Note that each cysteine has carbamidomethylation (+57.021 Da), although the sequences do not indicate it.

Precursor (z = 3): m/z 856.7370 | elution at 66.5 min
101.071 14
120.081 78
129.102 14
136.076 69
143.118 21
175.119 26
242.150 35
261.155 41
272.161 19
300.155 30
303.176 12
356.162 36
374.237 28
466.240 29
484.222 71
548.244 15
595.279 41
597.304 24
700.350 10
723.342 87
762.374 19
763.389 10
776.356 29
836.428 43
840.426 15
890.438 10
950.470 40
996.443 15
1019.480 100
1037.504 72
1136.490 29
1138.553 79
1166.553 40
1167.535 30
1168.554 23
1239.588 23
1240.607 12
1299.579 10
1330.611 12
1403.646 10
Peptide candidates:
#1 LREFTDQEFYTTSNLQEYQR (99%)
Modifications: none | Formula: C113H166N30O39 | Monoisotopic mass: 2567.1928 Da | Mass error: -1.4 ppm | Matched intensity: 62% | Bond coverage: 14 of 19 | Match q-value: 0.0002 | Source protein: FI06002p (Rcd7, Q9VW08) | Species: Drosophila melanogaster
Annotated peaks:
* 1019.480 = b8
* 723.342 = y5
* 1138.553 = y9
* 120.081 = imm. F
* 1037.504 = y8
* 136.076 = imm. Y
* 836.428 = y6
* 595.279 = y4
* 950.470 = y7
* 1166.553 = b9
* 242.150 = internal LQ
* 466.240 = y3
* 175.119 = y1
* 1239.588 = y10
* 762.374 = b6
* 101.071 = imm. Q
* 303.176 = y2
* 890.438 = b7

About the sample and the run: Source organism: Drosophila melanogaster. The sample: strain: w1118; material: sperm from seminal vesicles; time: 7 days old; medium: cornmeal medium. Enzyme: trypsin. The spectra were recorded on Q Exactive.